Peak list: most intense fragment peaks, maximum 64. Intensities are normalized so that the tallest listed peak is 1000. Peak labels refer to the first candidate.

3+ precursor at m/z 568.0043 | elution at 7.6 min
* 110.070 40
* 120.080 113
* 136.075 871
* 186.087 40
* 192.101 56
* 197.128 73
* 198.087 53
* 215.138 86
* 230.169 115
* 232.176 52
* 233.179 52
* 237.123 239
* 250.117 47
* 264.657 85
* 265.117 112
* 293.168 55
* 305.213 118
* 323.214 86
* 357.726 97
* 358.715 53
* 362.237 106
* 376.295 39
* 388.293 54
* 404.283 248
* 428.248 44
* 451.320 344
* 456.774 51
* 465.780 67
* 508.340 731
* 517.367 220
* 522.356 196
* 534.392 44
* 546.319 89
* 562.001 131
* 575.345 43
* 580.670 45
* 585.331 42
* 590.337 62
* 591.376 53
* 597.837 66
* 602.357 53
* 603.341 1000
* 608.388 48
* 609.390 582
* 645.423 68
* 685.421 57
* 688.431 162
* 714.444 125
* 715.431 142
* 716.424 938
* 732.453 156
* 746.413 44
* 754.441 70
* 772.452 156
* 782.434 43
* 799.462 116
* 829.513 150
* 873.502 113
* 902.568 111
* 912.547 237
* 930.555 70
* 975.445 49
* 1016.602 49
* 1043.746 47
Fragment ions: b4+ = 603.341; b5+ = 716.424; immonium Y = 136.075; y2+ = 508.340; y3+ = 609.390; y1+ = 451.320; internal-TY-CO = 237.123; b7-H2O+ = 912.547; a5+ = 688.431; y4+ = 772.452; b6+ = 829.513; precursor-H2O+++ = 562.001; tag ion = 305.213; y5+ = 873.502; internal-TY = 265.117; a7+ = 902.568; b1+ = 362.237; b3+ = 546.319; internal-LT = 215.138; internal-LT-H2O = 197.128; y4-H2O+ = 754.441; b7+ = 930.555; y3-H2O+ = 591.376; y5-H2O++ = 428.248; a4+ = 575.345; b4-H2O+ = 585.331
What it could be:
1. [+304.2071]-GPSGLLTYTGK[+304.2071] (near certain)
Molecular formula: C65[13C]14H130N14[15N]4O22
Monoisotopic mass: 1700.9958 Da
Precursor error: -2.8 ppm
Backbone bonds with an ion: 9 of 10
Precursor neutral mass: 1700.991 Da

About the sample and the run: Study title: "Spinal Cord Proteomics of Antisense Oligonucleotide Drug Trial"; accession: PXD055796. The sample originates from Homo sapiens. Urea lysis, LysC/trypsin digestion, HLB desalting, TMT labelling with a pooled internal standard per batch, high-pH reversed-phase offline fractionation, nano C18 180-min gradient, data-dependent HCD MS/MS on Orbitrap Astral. Recorded for this sample: run type: fraction series; material: spinal cord tissue; extract: high-pH reversed-phase peptide fraction; fraction: 23. Enzyme: trypsin. The spectra come from Orbitrap Astral, and fragmentation was by HCD.